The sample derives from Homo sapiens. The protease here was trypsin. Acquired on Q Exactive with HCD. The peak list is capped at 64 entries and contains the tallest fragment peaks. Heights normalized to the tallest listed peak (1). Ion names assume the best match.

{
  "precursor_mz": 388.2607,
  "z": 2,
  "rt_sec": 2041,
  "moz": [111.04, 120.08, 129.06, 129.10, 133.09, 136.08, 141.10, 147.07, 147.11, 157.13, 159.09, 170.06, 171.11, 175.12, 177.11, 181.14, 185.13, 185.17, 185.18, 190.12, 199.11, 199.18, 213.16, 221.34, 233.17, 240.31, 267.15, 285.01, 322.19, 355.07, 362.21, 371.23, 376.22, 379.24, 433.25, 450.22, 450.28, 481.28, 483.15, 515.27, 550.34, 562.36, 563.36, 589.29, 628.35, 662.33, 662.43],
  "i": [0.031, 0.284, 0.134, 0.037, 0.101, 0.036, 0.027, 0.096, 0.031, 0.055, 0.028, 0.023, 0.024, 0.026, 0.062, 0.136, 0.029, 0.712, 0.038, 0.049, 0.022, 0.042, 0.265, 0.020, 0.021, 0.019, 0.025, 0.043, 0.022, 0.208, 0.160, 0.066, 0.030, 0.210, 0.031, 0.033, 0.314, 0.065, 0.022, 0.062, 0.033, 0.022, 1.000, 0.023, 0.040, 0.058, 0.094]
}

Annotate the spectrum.
y(1): 181.14
y(3): 379.24
y(4): 450.28
y(5): 563.36
y(6): 662.43
b(2): 213.16
y(3)-NH3: 362.21
y(4)-NH3: 433.25
a(2): 185.17
int LA-CO: 157.13
int TP-CO: 171.11
int LA: 185.13
int TP: 199.11

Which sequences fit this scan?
{"IVLATPR[Label:13C(6)]": "99%"}

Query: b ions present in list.
b2.